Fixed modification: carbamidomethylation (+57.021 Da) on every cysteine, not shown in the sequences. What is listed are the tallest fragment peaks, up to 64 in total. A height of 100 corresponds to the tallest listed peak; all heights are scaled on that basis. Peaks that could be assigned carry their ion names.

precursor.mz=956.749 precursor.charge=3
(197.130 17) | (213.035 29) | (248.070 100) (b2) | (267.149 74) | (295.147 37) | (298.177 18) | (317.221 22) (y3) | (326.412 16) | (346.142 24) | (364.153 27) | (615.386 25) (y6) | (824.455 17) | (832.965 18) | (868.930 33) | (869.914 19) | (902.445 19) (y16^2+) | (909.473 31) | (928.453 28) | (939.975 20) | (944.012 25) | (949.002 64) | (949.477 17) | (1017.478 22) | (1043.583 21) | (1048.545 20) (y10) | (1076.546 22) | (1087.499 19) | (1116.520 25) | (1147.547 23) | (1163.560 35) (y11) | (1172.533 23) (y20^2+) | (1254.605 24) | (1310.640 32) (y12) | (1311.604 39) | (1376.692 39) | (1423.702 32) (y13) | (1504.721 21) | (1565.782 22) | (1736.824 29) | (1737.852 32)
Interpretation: SCNYDDFYNEHLFDNFGDLGQAVK
Certainty: 90%
Elemental formula: C127H174N32O43S
Explained intensity: 27%
Bonds covered: 9 of 23
Observed mass: 2867.225 Da
Peptide ends: one end was not made by the enzyme
Order not fixed by the main ion series: S1-C2, N3-Y4, D5-Y8, N9-H11, N15-D18, L19-Q21, A22-K24

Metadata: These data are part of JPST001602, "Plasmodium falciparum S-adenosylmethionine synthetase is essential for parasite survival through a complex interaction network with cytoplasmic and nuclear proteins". The sample: organism: Plasmodium falciparum; strain: NF54; extract: streptavidin pull-down of biotinylated proteins; method: nanoLC-MS/MS Orbitrap Exploris 480 DDA positive mode. Peptides were produced with trypsin as the protease. Precursors were fragmented using HCD.